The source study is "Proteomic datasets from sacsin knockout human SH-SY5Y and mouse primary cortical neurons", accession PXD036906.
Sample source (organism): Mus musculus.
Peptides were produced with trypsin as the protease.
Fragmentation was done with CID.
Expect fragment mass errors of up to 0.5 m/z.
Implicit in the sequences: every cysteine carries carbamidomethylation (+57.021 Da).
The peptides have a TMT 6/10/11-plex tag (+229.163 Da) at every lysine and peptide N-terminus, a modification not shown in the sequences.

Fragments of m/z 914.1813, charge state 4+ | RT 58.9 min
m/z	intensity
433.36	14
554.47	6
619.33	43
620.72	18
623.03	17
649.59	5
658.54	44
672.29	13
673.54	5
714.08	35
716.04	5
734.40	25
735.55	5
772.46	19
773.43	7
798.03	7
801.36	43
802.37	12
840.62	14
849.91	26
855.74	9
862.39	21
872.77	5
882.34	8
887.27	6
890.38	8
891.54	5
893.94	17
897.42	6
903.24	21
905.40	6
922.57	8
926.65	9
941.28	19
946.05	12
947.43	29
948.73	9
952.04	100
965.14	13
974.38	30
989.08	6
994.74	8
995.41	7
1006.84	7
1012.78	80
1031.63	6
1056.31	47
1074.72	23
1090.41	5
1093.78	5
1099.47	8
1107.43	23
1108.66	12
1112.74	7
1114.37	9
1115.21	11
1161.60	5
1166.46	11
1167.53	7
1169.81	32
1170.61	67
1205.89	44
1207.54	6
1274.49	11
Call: EIAEEPRGEGEPAEQSGDLDAHCGGVDGEGK [very high, 99%]
Mods: only the fixed ones
Monoisotopic mass: 3652.6953 Da
Mass error: +0.2 ppm
Bond coverage: 18 of 30
From protein: Capping protein-inhibiting regulator of actin dynamics (Cracd, Q5PR69)
Neutral mass: 3652.696 Da
Stretches of unproven order: E1-E4, P6-E9, G10-E11, P12-A13, S16-D18, G28-E29, G30-K31
Peak annotations:
433.36 → y2
554.47 → y9^2
619.33 → y4
620.72 → b9^2
623.03 → y10^2
658.54 → y11^2
672.29 → b4
714.08 → b11^2
716.04 → y12^2
734.40 → y5
735.55 → y5+i
772.46 → y13^2
798.03 → b13^2
801.36 → b5
802.37 → b5+i
862.39 → b14^2
890.38 → y7
891.54 → y7+i
903.24 → b23^3
926.65 → b15^2
941.28 → b25^3
947.43 → y8
952.04 → y26^3
974.38 → b26^3
1012.78 → b27^3
1056.31 → b18^2
1074.72 → b29^3
1090.41 → y9-17
1107.43 → y9
1112.74 → b19^2
1114.37 → y20^2
1169.81 → b20^2
1205.89 → b21^2
1207.54 → y22^2
1274.49 → b22^2